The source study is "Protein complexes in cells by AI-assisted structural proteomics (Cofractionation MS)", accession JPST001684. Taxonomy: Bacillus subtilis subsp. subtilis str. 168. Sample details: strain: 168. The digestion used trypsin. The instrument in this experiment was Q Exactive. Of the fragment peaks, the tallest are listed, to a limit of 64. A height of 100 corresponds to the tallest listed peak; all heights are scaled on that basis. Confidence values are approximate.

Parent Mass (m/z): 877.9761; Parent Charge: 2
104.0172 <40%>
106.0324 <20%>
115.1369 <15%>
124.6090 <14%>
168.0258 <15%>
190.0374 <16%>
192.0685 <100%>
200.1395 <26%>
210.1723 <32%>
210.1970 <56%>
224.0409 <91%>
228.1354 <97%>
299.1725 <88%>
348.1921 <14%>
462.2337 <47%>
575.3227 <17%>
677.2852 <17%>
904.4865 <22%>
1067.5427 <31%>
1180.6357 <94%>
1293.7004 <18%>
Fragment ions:
m/z 904.49: y9
m/z 1067.54: y10
m/z 1180.64: y11
m/z 1293.70: y12
m/z 228.14: b2
m/z 299.17: b3
m/z 462.23: b4
m/z 575.32: b5
m/z 200.14: a2
m/z 348.19: int. LAY
Best match: NLAYIIYTSGTTGRPK
Posterior probability: 0.90
Mods: none; Calculated mass: 1753.9363 Da; Precursor mass error: +0.8 ppm; Matched intensity: 52%; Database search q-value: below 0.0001; Organism: Bacillus subtilis; Precursor neutral mass: 1753.938 Da; Residues the ladder does not order: N1-L2, T8-K16